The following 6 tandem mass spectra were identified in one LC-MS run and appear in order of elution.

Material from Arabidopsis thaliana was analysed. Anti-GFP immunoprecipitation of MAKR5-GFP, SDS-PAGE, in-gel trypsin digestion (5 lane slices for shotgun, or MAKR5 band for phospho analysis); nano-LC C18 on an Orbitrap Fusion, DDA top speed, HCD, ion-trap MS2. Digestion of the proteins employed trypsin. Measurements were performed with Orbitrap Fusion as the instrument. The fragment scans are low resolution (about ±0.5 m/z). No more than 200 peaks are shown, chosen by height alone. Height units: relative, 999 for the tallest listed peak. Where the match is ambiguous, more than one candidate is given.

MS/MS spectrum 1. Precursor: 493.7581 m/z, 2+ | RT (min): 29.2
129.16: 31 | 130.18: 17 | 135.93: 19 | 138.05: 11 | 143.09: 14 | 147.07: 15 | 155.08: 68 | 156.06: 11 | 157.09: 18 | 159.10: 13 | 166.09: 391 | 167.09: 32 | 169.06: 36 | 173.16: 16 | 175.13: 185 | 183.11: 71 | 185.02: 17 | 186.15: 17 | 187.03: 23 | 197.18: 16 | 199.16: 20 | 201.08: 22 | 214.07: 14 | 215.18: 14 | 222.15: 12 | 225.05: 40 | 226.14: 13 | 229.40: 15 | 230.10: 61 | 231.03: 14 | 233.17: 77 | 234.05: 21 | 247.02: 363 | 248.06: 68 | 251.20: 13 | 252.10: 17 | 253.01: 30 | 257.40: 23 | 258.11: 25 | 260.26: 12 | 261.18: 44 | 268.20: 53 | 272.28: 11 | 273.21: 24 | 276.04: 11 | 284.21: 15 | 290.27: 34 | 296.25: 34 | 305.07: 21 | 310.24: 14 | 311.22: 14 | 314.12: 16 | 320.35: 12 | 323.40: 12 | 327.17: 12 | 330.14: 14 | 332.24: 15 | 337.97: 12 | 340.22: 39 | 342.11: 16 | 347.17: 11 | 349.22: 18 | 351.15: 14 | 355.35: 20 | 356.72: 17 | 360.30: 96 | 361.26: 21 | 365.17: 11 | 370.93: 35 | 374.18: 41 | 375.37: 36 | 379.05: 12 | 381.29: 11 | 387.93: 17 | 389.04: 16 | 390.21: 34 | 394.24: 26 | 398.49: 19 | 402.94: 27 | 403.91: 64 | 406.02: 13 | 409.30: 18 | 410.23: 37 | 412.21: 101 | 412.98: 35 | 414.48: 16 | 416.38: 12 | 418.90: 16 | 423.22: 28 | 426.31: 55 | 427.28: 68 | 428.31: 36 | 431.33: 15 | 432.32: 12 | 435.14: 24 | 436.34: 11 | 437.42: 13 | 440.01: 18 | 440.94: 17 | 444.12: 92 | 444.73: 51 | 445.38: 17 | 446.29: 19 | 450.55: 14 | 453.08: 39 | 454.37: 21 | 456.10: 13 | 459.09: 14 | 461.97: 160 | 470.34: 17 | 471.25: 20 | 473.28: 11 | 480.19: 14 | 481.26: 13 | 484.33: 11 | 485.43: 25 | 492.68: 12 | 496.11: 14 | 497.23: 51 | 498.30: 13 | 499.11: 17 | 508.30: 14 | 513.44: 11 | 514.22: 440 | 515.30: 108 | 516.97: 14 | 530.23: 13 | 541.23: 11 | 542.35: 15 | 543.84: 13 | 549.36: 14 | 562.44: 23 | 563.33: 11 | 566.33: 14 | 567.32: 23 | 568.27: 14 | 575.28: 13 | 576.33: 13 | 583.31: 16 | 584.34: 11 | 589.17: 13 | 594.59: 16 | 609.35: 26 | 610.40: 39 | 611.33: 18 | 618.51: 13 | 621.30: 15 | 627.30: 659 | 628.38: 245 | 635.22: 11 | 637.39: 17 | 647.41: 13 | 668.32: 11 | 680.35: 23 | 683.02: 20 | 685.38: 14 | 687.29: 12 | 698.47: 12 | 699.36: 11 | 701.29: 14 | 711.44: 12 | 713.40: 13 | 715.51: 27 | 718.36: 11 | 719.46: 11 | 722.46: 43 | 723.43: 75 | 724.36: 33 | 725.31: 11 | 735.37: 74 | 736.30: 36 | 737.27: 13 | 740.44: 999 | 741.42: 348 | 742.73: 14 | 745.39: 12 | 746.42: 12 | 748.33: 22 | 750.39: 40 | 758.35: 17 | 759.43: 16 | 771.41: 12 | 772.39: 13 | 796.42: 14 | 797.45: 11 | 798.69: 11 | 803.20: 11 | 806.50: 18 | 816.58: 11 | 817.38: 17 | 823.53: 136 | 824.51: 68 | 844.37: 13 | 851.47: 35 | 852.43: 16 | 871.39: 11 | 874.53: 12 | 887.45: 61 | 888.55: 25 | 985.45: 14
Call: VM[+15.9949]ILSHDR
Probability: 99%
Not ruled out: none close
Modified residues: oxidation on M2
Elemental formula: C41H71N13O13S
Marked peaks:
175.13,y1
247.02,b2
273.21,y2-NH3
290.27,y2
360.30,b3
361.26,b3 iso1
410.23,y3-NH3
427.28,y3
444.12,y7^2+
497.23,y4-NH3
498.30,y4-NH3 iso1
514.22,y4
515.30,y4 iso1
609.35,y5-H2O
627.30,y5
628.38,y5 iso1
722.46,y6-H2O
723.43,y6-NH3
724.36,y6-NH3 iso1
740.44,y6
741.42,y6 iso1
887.45,y7
888.55,y7 iso1

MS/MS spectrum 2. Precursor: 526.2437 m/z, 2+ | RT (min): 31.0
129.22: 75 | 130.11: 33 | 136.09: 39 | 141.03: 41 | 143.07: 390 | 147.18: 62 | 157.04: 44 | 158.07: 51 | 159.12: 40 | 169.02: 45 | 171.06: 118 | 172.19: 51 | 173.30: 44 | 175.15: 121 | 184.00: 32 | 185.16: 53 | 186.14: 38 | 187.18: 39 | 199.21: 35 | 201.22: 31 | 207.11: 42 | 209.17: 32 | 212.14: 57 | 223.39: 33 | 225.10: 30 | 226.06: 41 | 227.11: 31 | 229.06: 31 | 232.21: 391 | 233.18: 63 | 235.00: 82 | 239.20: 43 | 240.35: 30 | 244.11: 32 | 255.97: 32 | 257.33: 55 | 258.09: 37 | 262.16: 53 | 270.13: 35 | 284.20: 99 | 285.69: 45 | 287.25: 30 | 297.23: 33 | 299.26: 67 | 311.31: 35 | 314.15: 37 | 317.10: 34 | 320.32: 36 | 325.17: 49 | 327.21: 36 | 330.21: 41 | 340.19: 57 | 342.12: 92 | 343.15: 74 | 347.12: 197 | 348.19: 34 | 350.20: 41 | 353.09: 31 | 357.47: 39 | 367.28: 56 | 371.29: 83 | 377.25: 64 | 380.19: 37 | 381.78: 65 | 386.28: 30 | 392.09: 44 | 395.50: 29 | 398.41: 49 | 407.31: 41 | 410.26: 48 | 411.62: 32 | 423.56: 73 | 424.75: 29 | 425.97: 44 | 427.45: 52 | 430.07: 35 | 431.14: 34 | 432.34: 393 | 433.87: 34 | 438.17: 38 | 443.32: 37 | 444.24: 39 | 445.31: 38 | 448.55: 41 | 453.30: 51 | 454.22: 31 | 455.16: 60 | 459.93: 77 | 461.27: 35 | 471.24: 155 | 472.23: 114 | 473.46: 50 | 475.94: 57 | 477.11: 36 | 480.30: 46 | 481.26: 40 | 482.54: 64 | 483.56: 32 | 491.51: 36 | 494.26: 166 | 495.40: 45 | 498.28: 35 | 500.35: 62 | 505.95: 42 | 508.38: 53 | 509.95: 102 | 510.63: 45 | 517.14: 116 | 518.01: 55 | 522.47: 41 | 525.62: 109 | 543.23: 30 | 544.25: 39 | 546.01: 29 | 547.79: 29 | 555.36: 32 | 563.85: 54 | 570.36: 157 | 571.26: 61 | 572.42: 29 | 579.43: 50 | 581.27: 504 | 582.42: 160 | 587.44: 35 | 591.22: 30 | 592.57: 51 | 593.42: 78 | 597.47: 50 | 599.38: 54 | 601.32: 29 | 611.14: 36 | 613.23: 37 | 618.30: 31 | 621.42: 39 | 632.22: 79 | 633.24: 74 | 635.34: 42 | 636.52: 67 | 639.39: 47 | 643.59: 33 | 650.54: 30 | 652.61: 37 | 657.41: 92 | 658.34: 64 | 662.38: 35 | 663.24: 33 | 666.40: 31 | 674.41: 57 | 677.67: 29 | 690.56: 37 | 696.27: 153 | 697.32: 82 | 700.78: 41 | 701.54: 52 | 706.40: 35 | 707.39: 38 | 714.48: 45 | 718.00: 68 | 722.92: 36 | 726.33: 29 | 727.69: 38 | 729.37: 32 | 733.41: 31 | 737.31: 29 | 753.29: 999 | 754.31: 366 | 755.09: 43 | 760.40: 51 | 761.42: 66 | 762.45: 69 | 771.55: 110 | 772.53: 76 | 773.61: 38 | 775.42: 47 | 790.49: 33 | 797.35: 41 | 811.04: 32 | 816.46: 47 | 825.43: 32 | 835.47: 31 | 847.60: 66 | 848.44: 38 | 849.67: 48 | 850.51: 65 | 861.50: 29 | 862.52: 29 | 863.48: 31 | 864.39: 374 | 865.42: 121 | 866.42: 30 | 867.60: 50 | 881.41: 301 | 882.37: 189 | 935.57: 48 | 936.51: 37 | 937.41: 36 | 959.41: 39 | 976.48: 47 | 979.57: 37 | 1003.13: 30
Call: GLQGDSFDGR
Probability: 99%
Not ruled out: none close
Modified residues: none
Elemental formula: C43H66N14O17
Marked peaks:
143.07,a2
171.06,b2
175.15,y1
232.21,y2
299.26,b3
347.12,y3
432.34,y8-H2O^2+
471.24,b5
494.26,y4
495.40,y4 iso1
517.14,parent-H2O^2+
581.27,y5
582.42,y5 iso1
696.27,y6
697.32,y6 iso1
753.29,y7
754.31,y7 iso1
864.39,y8-NH3
865.42,y8-NH3 iso1
881.41,y8
882.37,y8 iso1

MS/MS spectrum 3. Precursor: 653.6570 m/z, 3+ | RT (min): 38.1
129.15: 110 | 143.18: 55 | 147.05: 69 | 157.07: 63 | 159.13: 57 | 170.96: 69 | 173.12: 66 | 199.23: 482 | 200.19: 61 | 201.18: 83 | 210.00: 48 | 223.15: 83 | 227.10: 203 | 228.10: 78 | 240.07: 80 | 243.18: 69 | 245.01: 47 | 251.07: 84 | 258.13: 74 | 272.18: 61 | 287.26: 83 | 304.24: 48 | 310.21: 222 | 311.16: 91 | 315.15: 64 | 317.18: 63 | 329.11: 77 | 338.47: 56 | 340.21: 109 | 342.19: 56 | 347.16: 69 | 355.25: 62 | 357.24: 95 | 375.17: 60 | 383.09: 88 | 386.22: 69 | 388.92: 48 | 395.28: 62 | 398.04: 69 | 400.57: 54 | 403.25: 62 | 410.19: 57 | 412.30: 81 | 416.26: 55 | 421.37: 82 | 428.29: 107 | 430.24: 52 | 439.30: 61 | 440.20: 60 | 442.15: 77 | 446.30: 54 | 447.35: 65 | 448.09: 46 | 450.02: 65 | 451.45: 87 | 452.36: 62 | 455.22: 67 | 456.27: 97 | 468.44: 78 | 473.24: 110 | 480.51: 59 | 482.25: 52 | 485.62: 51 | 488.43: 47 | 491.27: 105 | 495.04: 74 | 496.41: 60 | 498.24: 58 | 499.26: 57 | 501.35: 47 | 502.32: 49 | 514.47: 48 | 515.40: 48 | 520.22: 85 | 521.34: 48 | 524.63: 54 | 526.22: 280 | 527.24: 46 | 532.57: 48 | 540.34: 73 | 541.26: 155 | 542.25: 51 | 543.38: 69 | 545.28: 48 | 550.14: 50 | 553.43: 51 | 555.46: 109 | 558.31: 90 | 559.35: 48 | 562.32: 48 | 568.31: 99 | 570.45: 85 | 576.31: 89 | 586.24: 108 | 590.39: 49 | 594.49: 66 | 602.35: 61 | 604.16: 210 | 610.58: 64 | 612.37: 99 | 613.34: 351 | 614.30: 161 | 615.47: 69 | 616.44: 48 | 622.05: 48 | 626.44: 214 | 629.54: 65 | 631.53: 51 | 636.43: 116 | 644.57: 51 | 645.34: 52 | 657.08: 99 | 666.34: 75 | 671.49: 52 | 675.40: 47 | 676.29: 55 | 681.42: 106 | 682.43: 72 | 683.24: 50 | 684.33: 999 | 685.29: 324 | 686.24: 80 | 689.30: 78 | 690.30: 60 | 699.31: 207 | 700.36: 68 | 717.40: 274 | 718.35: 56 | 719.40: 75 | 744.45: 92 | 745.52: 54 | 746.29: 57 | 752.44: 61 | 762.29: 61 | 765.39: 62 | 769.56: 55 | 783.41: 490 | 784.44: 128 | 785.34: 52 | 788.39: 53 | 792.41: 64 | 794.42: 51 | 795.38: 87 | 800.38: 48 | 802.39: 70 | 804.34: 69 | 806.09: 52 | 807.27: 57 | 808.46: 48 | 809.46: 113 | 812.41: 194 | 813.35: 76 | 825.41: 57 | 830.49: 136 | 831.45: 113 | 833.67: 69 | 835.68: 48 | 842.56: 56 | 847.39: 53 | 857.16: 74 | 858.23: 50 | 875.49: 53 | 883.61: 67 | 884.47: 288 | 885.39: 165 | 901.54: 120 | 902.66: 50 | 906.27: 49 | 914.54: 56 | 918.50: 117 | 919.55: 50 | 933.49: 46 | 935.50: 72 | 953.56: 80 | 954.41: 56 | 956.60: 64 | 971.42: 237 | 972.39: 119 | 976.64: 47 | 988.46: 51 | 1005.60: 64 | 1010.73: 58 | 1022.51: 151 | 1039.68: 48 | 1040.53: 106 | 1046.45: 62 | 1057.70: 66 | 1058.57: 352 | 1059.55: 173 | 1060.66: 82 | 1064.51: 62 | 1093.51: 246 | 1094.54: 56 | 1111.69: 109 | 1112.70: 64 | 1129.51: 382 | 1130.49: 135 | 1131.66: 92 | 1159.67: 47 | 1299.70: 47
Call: LLSSDGSGIASSTVASSEYK
Probability: 99%
Not ruled out: none close
Modified residues: none
Elemental formula: C82H135N21O34
Marked peaks:
129.15,y1-H2O
147.05,y1
199.23,a2
227.10,b2
310.21,y2
439.30,y3
451.45,b10^2+
526.22,y4
527.24,y4 iso1
613.34,y5
614.30,y5 iso1
684.33,y6
685.29,y6 iso1
699.31,b8-H2O
700.36,b8-H2O iso1
717.40,b8
718.35,b8 iso1
783.41,y7
784.44,y7 iso1
812.41,b9-H2O
813.35,b9-H2O iso1
830.49,b9
884.47,y8
885.39,y8 iso1
901.54,b10
902.66,b10 iso1
971.42,y9
972.39,y9 iso1
988.46,b11
1040.53,y10-H2O
1058.57,y10
1059.55,y10 iso1
1129.51,y11
1130.49,y11 iso1
1299.70,y13

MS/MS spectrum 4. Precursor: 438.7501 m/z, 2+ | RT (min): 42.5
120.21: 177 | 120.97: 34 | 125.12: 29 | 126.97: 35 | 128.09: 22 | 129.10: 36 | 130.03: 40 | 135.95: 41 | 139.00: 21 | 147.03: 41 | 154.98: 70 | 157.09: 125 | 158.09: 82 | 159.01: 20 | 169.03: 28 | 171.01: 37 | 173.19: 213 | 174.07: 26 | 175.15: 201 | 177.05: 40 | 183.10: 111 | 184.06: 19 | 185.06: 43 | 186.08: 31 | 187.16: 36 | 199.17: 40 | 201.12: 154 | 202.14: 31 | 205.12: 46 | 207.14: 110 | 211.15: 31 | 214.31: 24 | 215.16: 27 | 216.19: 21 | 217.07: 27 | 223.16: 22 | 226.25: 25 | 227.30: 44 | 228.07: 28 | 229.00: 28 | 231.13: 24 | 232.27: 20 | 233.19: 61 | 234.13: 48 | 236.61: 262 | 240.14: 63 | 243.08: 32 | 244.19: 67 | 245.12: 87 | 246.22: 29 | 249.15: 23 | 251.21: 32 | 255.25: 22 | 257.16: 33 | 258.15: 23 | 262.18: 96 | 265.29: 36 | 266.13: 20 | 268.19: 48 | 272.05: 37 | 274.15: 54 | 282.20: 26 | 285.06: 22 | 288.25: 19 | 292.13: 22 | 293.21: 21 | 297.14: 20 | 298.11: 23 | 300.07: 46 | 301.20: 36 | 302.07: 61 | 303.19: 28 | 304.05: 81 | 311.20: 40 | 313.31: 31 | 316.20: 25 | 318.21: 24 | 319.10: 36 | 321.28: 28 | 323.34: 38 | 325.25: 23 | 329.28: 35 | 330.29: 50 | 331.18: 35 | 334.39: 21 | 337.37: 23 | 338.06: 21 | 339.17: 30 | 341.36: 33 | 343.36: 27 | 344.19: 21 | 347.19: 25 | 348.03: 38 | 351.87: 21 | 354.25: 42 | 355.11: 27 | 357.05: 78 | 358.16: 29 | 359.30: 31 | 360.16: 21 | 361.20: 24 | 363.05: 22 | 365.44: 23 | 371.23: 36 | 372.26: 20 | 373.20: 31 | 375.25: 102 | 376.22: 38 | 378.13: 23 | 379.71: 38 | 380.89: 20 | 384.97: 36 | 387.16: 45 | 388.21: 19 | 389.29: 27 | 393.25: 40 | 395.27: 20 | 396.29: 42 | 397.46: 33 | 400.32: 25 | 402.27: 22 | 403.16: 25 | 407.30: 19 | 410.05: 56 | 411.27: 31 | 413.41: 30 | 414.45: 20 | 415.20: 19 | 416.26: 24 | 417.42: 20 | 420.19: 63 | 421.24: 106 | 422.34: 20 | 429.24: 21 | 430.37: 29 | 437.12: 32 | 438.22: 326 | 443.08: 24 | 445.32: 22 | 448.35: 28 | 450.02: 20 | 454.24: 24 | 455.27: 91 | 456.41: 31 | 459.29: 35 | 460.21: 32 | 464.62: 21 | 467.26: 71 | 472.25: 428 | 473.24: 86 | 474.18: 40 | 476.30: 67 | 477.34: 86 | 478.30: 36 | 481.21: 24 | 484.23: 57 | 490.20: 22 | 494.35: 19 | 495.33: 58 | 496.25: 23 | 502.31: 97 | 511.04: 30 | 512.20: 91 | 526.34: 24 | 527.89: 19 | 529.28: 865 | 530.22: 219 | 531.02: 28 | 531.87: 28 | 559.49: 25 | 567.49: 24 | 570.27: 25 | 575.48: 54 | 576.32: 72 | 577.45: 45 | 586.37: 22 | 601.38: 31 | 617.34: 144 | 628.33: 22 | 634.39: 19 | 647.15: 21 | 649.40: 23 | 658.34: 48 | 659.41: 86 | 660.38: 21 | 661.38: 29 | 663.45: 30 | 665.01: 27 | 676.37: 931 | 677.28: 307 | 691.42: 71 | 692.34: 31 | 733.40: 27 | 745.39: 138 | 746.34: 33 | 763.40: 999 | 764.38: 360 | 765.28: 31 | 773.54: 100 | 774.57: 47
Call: LSFGPISR
Probability: 99%
Not ruled out: none close
Modified residues: none
Elemental formula: C40H65N11O11
Marked peaks:
120.21,F immonium
157.09,y1-H2O
173.19,a2
175.15,y1
183.10,b2-H2O
201.12,b2
236.61,y4^2+
245.12,y2-NH3
262.18,y2
375.25,y3
455.27,y4-NH3
456.41,y4-NH3 iso1
472.25,y4
473.24,y4 iso1
502.31,b5
529.28,y5
530.22,y5 iso1
676.37,y6
677.28,y6 iso1
745.39,y7-H2O
763.40,y7
764.38,y7 iso1

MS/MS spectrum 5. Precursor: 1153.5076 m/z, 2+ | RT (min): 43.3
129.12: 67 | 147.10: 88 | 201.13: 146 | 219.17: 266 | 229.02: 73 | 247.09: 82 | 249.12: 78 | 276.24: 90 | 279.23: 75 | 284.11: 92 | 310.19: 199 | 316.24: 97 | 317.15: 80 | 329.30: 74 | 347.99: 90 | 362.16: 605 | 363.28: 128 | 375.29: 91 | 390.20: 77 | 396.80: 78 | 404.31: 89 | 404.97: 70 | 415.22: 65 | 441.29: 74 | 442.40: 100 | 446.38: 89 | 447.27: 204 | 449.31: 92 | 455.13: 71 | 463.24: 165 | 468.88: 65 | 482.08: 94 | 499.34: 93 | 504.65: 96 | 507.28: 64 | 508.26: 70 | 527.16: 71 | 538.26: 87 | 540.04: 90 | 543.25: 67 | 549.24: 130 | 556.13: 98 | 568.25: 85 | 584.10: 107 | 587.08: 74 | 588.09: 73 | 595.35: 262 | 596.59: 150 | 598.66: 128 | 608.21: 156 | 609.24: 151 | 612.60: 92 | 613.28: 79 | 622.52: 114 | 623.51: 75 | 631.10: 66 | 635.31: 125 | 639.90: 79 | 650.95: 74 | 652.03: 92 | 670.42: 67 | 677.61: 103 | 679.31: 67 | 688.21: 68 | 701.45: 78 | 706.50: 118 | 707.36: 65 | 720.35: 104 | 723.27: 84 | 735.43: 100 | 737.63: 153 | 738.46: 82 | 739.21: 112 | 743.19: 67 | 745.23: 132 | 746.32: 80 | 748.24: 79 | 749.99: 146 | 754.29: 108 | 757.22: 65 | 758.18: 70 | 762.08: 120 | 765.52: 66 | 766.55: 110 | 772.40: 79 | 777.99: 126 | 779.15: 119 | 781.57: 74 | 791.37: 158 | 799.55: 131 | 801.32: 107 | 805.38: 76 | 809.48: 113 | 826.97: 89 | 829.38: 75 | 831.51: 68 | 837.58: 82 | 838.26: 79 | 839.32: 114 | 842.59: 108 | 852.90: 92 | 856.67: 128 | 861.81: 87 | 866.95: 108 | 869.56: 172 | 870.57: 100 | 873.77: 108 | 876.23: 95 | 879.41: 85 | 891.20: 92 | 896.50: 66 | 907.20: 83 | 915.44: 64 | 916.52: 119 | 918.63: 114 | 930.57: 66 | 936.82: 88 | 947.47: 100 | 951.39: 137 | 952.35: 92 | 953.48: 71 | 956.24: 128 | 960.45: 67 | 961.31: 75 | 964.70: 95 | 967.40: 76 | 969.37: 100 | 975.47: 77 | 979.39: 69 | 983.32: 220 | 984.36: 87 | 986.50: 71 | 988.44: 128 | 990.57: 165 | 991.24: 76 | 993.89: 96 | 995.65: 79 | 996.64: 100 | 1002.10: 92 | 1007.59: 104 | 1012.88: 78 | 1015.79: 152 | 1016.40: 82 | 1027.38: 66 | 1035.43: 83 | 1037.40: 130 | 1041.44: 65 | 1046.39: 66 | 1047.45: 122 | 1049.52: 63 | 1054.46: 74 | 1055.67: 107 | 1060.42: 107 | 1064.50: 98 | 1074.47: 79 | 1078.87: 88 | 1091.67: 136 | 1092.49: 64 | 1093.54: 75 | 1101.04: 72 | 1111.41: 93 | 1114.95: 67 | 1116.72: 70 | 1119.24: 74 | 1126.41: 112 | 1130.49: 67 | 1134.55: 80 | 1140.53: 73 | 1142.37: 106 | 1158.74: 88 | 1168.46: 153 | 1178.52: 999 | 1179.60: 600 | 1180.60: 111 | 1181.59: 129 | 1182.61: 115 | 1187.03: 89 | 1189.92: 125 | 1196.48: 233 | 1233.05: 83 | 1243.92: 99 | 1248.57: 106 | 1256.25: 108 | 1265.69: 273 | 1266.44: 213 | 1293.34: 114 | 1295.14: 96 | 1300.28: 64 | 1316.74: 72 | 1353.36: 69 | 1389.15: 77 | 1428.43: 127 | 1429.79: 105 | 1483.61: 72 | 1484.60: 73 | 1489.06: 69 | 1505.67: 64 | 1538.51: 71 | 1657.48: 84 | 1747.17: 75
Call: FVDISSNDYSPEDNQGLDYK
Probability: 90%
Not ruled out: none close
Modified residues: none
Elemental formula: C100H144N24O39
Marked peaks:
129.12,y1-H2O
147.10,y1
219.17,a2
247.09,b2
310.19,y2
362.16,b3
363.28,b3 iso1
447.27,a4
538.26,y4
595.35,y5
723.27,y6
772.40,y13^2+
829.38,y14^2+
916.52,y16^2+
1041.44,b9
1064.50,y9-NH3
1178.52,y10
1179.60,y10 iso1
1248.57,y11-NH3
1265.69,y11

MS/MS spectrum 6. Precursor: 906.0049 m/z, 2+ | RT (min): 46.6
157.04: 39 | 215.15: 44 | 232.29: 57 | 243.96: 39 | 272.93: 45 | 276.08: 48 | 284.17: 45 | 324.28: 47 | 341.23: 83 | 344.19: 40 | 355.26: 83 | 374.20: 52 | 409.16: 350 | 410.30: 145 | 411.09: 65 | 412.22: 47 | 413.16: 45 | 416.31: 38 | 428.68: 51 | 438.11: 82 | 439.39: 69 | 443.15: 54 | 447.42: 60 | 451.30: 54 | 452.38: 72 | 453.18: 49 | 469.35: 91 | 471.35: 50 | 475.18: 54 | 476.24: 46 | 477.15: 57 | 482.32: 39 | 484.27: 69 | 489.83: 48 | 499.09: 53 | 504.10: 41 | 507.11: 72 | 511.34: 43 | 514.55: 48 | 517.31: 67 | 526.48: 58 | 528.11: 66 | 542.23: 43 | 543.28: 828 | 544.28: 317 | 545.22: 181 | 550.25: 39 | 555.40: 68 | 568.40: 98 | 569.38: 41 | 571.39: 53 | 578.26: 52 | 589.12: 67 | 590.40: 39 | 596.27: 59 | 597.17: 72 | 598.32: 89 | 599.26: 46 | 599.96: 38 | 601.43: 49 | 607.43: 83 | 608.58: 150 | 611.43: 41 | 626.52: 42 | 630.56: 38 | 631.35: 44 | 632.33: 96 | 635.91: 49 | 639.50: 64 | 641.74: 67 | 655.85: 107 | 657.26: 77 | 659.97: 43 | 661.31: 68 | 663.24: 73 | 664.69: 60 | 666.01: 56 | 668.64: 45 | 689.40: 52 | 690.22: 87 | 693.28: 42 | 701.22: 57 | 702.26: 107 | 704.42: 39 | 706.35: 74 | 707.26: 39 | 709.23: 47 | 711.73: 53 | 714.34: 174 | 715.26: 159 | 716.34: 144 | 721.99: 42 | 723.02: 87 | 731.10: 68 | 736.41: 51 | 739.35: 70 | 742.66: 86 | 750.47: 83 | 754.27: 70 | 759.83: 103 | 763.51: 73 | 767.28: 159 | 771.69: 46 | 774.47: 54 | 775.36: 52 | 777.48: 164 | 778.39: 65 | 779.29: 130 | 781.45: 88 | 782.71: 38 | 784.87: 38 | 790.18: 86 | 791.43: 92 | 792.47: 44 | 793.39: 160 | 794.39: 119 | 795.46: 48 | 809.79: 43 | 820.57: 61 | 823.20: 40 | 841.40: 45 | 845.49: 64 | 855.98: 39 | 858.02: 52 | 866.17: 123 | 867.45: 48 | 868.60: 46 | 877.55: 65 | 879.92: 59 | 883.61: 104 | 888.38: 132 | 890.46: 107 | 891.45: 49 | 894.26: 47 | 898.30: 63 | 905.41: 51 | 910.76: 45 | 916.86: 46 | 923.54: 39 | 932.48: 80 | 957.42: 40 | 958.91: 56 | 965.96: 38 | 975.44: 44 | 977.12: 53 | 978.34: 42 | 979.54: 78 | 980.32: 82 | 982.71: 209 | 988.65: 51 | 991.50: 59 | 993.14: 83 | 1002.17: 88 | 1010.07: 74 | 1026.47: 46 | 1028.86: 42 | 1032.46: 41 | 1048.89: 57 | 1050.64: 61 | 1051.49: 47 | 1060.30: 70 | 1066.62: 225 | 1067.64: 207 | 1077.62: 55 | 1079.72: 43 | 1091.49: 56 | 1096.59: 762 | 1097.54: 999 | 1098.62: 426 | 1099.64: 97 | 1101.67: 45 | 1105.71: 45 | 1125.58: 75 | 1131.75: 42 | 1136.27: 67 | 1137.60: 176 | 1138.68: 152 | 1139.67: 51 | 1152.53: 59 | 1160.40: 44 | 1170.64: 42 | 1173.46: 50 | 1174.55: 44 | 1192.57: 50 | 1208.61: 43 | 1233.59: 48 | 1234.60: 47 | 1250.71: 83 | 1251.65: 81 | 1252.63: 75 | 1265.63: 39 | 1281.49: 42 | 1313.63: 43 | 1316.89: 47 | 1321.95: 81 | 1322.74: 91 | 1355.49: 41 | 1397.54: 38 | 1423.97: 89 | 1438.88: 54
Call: LSSTTALASLNLAVQGHK
Probability: 90%
Not ruled out: none close
Modified residues: none
Elemental formula: C78H135N23O26
Marked peaks:
284.17,y2
341.23,y3
469.35,y4
543.28,b6-H2O
544.28,b6-H2O iso1
568.40,y5
979.54,y9
1066.62,y10
1137.60,y11
1138.68,y11 iso1
1250.71,y12
1251.65,y12 iso1
1321.95,y13